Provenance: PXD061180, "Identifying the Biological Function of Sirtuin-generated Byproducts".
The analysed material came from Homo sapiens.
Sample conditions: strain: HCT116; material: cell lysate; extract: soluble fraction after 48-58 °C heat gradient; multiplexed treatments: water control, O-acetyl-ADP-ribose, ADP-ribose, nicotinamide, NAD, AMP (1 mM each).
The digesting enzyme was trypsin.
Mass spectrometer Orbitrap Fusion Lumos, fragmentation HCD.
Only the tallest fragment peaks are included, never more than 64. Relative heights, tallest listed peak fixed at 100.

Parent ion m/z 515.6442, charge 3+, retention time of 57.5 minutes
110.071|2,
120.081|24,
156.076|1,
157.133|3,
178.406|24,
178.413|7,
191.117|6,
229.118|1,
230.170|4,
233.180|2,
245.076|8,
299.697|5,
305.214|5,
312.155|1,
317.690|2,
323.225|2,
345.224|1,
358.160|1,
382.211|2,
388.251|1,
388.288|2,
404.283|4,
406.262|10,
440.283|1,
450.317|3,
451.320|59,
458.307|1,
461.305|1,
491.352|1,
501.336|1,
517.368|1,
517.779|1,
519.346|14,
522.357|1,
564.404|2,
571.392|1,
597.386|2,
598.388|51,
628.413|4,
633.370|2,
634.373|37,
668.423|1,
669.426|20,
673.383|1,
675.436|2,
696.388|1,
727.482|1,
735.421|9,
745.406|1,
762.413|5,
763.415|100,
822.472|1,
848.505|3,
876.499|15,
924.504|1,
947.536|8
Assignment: (+304.21)-TIDELAFK(+304.21)
Assignment confidence: confident
Next best: none in contention
Theoretical neutral mass: 1543.9107 Da | Error: +0.1 ppm | Bond coverage: 7 of 7 | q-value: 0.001 | Source protein: Adhesion G-protein coupled receptor G6 (ADGRG6, Q86SQ4)
Fragment annotation:
110.071|2 = unknown,
120.081|24 = imm(F),
156.076|1 = unknown,
157.133|3 = unknown,
178.406|24 = unknown,
178.413|7 = unknown,
191.117|6 = unknown,
229.118|1 = int(ID),
230.170|4 = unknown,
233.180|2 = unknown,
245.076|8 = int(DE),
299.697|5 = y2++,
305.214|5 = tag ion,
312.155|1 = unknown,
317.690|2 = unknown,
323.225|2 = unknown,
345.224|1 = unknown,
358.160|1 = int(IDE),
382.211|2 = unknown,
388.251|1 = unknown,
388.288|2 = unknown,
404.283|4 = unknown,
406.262|10 = b1,
440.283|1 = unknown,
450.317|3 = unknown,
451.320|59 = y1,
458.307|1 = unknown,
461.305|1 = unknown,
491.352|1 = a2,
501.336|1 = b2-H2O,
517.368|1 = unknown,
517.779|1 = unknown,
519.346|14 = b2,
522.357|1 = unknown,
564.404|2 = unknown,
571.392|1 = unknown,
597.386|2 = unknown,
598.388|51 = y2,
628.413|4 = unknown,
633.370|2 = unknown,
634.373|37 = b3,
668.423|1 = unknown,
669.426|20 = y3,
673.383|1 = unknown,
675.436|2 = unknown,
696.388|1 = unknown,
727.482|1 = unknown,
735.421|9 = a4,
745.406|1 = b4-H2O,
762.413|5 = unknown,
763.415|100 = b4,
822.472|1 = unknown,
848.505|3 = a5,
876.499|15 = b5,
924.504|1 = unknown,
947.536|8 = b6
Looks chimeric with: (+304.21)-VPDGM(+15.99)VGLIIGR [z=3] - 345.224 = y3 | 458.307 = y4 | 571.392 = y5 | 628.413 = y6 | 673.383 = b4 | 727.482 = y7